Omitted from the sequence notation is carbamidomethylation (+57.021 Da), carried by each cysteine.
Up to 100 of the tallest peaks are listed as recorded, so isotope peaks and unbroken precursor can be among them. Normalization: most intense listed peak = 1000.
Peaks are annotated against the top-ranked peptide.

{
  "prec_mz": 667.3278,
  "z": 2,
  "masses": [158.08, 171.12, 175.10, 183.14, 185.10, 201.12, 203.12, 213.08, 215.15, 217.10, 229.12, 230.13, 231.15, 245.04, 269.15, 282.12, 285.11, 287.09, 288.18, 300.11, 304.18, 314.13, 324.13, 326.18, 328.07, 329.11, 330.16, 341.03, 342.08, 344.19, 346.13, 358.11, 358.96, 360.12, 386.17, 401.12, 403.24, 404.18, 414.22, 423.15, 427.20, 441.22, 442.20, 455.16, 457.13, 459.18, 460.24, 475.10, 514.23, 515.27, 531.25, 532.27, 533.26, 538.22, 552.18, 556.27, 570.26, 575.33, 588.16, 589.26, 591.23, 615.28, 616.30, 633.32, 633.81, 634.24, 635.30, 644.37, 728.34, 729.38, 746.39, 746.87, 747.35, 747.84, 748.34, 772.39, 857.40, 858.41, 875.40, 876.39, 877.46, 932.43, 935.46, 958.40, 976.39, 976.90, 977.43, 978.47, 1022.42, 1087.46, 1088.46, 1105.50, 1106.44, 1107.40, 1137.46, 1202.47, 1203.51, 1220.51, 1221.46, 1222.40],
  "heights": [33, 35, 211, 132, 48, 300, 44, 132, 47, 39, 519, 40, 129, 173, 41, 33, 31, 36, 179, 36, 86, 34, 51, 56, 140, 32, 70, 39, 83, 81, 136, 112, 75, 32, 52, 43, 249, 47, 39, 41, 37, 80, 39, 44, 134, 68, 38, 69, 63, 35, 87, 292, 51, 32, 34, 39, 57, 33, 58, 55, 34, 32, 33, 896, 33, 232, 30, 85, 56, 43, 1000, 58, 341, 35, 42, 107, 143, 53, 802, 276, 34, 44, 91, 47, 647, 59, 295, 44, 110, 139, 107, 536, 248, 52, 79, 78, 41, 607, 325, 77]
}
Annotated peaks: 175.10 is y1, 304.18 is y2, 403.24 is y3, 532.27 is y4, 633.32 is y5, 746.39 is y6, 875.40 is y7, 976.39 is y8, 1105.50 is y9, 1220.51 is y10, 229.12 is b2, 358.11 is b3, 459.18 is b4, 588.16 is b5, 158.08 is y1-17, 287.09 is y2-17, 386.17 is y3-17, 514.23 is y4-18, 615.28 is y5-18, 616.30 is y5-17, 728.34 is y6-18, 857.40 is y7-18, 958.40 is y8-18, 1087.46 is y9-18, 1202.47 is y10-18, 441.22 is b4-18, 570.26 is b5-18, 201.12 is a2, 330.16 is a3, 404.18 is y3 iso1, 533.26 is y4 iso1, 876.39 is y7 iso1, 1106.44 is y9 iso1, 1221.46 is y10 iso1
Call: IDETELTEVER
Estimated confidence: very strong, 99%
Other possibilities: n/a
Mods: none
Calculated mass: 1332.6409 Da
Matched intensity: 63%
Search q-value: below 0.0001

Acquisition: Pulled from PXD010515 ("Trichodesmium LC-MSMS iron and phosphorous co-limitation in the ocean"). Sample: Trichodesmium erythraeum IMS101. The sample: strain: IMS101. The protein sample was treated with trypsin for digestion. The peptides were measured on Orbitrap Fusion. Fragments were measured at unit resolution, so match them within 0.5 m/z.